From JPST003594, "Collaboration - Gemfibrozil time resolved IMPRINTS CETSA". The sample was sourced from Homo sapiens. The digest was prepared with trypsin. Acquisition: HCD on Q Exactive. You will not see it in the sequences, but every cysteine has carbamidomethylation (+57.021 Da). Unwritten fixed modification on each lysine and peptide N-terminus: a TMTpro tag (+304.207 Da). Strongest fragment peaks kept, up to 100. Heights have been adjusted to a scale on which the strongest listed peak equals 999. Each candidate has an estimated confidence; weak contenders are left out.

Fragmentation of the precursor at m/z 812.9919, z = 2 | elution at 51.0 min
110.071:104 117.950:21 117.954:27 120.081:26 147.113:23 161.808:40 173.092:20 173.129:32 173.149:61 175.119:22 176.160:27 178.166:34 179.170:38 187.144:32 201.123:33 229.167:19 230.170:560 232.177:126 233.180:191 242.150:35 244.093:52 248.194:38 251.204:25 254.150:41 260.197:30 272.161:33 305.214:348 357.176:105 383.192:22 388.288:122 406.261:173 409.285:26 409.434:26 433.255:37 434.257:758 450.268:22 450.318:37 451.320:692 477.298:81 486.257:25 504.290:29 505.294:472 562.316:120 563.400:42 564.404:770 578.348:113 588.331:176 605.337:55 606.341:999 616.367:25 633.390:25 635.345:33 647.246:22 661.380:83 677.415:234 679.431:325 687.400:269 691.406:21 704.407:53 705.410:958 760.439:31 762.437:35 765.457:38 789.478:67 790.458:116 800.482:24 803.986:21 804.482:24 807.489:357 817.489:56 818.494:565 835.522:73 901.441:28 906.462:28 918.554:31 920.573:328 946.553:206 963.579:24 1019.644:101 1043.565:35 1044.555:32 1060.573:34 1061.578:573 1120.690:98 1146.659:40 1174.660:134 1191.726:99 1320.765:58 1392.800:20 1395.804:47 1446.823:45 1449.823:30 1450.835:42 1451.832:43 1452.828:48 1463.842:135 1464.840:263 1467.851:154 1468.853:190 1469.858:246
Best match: EATVIQDLK
Certainty: 99%
Chemical formula: C60[13C]14H127N13[15N]4O22; Calculated monoisotopic mass: 1623.9693 Da; Explained intensity: 71%; Bond coverage: 8 of 8; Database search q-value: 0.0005; Protein: Early endosome antigen 1 (EEA1, Q15075); Position in protein: 203-211; Species: Homo sapiens; Measured neutral mass: 1623.969 Da
Peak assignments:
- internal AT, 173.092
- internal TV-CO, 173.129
- internal TV, 201.123
- internal IQ, 242.150
- internal QD, 244.093
- internal ATV-H2O, 254.150
- internal ATV, 272.161
- cleaved tag, 305.214
- internal IQD, 357.176
- a1, 406.261
- b1, 434.257
- y1, 451.320
- a2, 477.298
- b2, 505.294
- y2, 564.404
- a3, 578.348
- b3-H2O, 588.331
- b3, 606.341
- a4, 677.415
- y3, 679.431
- b4-H2O, 687.400
- b4, 705.410
- y4-H2O, 789.478
- y4-NH3, 790.458
- b5-H2O, 800.482
- p-H2O++, 803.986
- p-NH3++, 804.482
- y4, 807.489
- b5, 818.494
- a6, 918.554
- y5, 920.573
- b6, 946.553
- y6, 1019.644
- b7-H2O, 1043.565
- b7-NH3, 1044.555
- b7, 1061.578
- y7, 1120.690
- b8, 1174.660
- y8, 1191.726